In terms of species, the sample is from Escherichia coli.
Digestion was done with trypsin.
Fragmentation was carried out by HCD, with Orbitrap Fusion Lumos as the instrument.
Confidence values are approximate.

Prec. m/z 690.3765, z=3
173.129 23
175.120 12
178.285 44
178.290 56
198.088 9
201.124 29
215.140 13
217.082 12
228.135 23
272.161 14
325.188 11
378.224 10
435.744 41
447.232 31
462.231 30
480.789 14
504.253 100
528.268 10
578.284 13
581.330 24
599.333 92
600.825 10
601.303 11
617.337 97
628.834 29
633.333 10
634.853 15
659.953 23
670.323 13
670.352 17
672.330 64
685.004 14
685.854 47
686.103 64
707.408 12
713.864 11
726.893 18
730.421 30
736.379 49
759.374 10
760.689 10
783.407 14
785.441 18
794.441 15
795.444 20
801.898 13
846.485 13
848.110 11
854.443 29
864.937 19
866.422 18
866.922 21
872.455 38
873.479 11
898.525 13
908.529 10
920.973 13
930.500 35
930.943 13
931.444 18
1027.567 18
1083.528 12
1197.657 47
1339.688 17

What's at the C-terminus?
R (arginine).

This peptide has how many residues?
A total of 21 residues.

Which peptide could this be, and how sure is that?
TVAAMDVLAPGIGE(me)IIGGSQR 90%

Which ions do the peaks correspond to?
[(504.25, "y5"), (617.34, "y6"), (599.33, "y12²⁺"), (1197.66, "y12"), (872.46, "b9"), (930.50, "y9"), (447.23, "y4"), (730.42, "y7"), (201.12, "b2"), (854.44, "b9-H2O"), (581.33, "internal-PGIGE(me)I"), (173.13, "a2"), (228.14, "internal-GIG"), (1339.69, "b14"), (634.85, "y13²⁺"), (783.41, "b8-H2O"), (272.16, "b3"), (670.32, "b7-H2O"), (175.12, "y1"), (325.19, "b4-H2O"), (873.48, "y8")]

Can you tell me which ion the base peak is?
The peak at m/z 504.253 is y5: the last 5 residues (GGSQR), charge 1+.

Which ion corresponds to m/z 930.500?
m/z 930.500: y9, the last 9 residues (GEIIGGSQR), charge 1+.

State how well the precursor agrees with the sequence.
Error +4.3 ppm vs. calculated m/z 690.3735.